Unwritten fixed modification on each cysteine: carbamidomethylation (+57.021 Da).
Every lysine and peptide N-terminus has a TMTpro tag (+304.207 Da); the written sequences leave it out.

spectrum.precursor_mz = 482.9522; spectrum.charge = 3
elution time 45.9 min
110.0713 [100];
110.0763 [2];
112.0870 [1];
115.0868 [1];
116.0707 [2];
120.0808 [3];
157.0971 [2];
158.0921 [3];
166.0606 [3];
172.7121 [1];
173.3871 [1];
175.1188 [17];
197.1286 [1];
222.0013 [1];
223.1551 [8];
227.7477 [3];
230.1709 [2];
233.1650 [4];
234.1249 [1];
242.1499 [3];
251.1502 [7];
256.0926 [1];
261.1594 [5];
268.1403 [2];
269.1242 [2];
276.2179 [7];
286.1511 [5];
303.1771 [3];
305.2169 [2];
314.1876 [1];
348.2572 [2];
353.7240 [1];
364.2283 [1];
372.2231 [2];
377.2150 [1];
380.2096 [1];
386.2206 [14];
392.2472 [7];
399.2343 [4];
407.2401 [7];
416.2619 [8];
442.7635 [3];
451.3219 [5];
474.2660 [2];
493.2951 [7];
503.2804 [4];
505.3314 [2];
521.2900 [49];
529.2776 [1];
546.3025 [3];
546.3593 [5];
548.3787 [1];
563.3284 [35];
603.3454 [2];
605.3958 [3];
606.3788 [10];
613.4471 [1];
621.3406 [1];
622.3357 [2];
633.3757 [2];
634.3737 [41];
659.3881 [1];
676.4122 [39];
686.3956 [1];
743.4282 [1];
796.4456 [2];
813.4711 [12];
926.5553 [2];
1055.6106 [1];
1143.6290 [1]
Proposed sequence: SEIHLFLQR
Probability: 99%
PTMs: only the fixed ones | Elemental formula: C60[13C]7H108N16[15N]2O17 | Intensity explained: 85% | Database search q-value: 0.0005 | Protein match: Superkiller complex protein 2 (SKIC2, Q15477) | Protein positions: 598-606 | Protein's organism: Homo sapiens | Stretches of unproven order: none
Fragment annotation: y1 175.1188, y2 303.1771, y3 416.2619, y4 563.3284, y5 676.4122, y6 813.4711, y6^2 407.2401, y7 926.5553, y8 1055.6106, b1 392.2472, b2 521.2900, b3 634.3737, b4^2 386.2206, b5^2 442.7635, y1-NH3 158.0921, y2-NH3 286.1511, y3-NH3 399.2343, y4-NH3 546.3025, y5-NH3 659.3881, y6-NH3 796.4456, b2-H2O 503.2804, b4-H2O^2 377.2150, a2 493.2951, a3 606.3788, internal IH-CO 223.1551, internal LF-CO 233.1650, internal LQ 242.1499, internal IH 251.1502, internal LF 261.1594, imm(H) 110.0713, imm(R-NH3) 112.0870, imm(F) 120.0808, whole tag 305.2169

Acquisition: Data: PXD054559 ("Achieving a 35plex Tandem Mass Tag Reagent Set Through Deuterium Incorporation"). Organism of origin: Homo sapiens. The sample: material: cells. Peptides were produced with trypsin as the protease. The data were collected using HCD fragmentation.